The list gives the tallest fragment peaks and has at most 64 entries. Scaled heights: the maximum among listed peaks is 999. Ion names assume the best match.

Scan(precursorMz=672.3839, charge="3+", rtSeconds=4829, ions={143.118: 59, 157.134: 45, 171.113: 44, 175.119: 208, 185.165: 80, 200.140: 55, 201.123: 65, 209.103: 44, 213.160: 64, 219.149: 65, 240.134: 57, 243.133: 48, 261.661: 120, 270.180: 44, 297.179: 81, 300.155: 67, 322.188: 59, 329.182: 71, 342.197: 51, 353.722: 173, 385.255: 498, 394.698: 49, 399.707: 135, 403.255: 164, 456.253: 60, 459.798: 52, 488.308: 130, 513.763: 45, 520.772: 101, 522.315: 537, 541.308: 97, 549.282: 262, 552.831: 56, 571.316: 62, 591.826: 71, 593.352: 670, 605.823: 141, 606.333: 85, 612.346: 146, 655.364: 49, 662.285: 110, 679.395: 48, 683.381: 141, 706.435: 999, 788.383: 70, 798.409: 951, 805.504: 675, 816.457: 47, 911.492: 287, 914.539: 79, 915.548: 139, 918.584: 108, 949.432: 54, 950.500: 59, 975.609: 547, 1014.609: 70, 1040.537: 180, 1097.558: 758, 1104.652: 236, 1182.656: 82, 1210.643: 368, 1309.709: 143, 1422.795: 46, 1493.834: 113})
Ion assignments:
175.119 → y1 +R
385.255 → y3 +PL
522.315 → y4 +H
261.661 → y4(2+)
593.352 → y5 +A
297.179 → y5(2+)
706.435 → y6 +L
353.722 → y6(2+)
805.504 → y7 +V
403.255 → y7(2+)
918.584 → y8 +L
459.798 → y8(2+)
975.609 → y9 +G
488.308 → y9(2+)
1104.652 → y10 +E
552.831 → y10(2+)
541.308 → b5
612.346 → b6 +A
683.381 → b7 +A
342.197 → b7(2+)
798.409 → b8 +D
399.707 → b8(2+)
911.492 → b9 +L
456.253 → b9(2+)
1040.537 → b10 +E
520.772 → b10(2+)
1097.558 → b11 +G
549.282 → b11(2+)
1210.643 → b12 +L
605.823 → b12(2+)
1309.709 → b13 +V
655.364 → b13(2+)
1422.795 → b14 +L
1493.834 → b15 +A
143.118 → int(VA-CO)
171.113 → int(VA)
185.165 → int(LV-CO)
209.103 → int(AH)
213.160 → int(LV)
243.133 → int(LE)
270.180 → int(GLV)
300.155 → int(ADL)
322.188 → int(LAH)
Matches:
1. VRDVAAADLEGLVLAHPLR (99%)
Modifications: none | Elemental formula: C89H151N27O26 | Calculated monoisotopic mass: 2014.1324 Da | Intensity explained: 87% | Cleavages seen: 13 of 18 | From protein: Isoleucine--tRNA ligase (ileS, A1B835) | Residues: 321-339 | Species: Paracoccus denitrificans

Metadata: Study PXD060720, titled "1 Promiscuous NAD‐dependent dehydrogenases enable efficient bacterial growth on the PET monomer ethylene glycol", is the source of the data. Organism: Paracoccus denitrificans SD1. Conditions of this sample: material: cells. Proteolytic enzyme: trypsin. Data were collected with HCD fragmentation on Orbitrap Exploris 480.